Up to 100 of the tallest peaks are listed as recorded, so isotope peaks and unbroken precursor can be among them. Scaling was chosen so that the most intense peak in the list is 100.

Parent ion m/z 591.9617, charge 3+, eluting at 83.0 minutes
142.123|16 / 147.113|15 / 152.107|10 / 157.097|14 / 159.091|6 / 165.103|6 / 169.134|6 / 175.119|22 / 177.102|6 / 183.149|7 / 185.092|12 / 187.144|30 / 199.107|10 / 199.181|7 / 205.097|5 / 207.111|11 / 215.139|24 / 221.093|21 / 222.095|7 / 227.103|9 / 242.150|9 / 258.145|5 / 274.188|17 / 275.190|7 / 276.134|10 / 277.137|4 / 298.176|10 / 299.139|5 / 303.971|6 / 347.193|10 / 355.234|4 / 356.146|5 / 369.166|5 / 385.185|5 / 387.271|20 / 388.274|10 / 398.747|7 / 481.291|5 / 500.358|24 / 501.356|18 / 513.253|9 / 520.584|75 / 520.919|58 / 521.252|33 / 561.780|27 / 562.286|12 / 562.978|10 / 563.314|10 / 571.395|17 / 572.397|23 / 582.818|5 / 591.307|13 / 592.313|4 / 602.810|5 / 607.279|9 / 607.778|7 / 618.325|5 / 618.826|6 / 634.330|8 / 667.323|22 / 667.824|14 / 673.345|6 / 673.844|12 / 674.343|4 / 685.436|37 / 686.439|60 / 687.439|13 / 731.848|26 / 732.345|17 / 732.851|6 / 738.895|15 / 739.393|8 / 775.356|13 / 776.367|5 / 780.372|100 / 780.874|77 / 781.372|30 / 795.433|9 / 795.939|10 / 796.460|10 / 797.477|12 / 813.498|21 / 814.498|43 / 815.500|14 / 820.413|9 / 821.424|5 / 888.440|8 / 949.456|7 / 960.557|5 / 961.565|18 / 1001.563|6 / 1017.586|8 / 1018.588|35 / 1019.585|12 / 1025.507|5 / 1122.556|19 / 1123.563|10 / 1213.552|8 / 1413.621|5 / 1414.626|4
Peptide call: LTPEEIERMVNDAEK
Est. probability: 0.90
Runners-up: nothing close
Elemental formula: C74H124N20O28S | Mass error: +1.0 ppm | Share of listed intensity explained: 36% | Backbone bonds with an ion: 6 of 14 | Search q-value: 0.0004 | Protein: Endoplasmic reticulum chaperone BiP (HSPA5, Q0VCX2) | Residues: 534-548
Identified fragments: {"147.113": "y1", "187.144": "a2", "215.139": "b2", "258.145": "y2-18", "347.193": "y3", "356.146": "internal PEE", "520.584": "y13^3+", "520.919": "y13^3+ iso1", "521.252": "y13^3+ iso2", "602.810": "y10^2+", "667.323": "y11^2+", "667.824": "y11^2+ iso1", "731.848": "y12^2+", "732.345": "y12^2+ iso1", "732.851": "y12^2+ iso2", "780.372": "y13^2+", "780.874": "y13^2+ iso1", "781.372": "y13^2+ iso2"}
Probable second peptide in the scan: SPLLQLPHIEEDNLR, charge 3, m/z 591.99; its peaks: y1 175.119, b2 185.092, b3 298.176, y6 775.356, y7 888.440, y8 1025.507, y9 1122.556

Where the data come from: This one is from Bos taurus. Experimental condition: material: testes parenchyma. The protease used was trypsin. Fragment spectra were generated by HCD and measured on Q Exactive.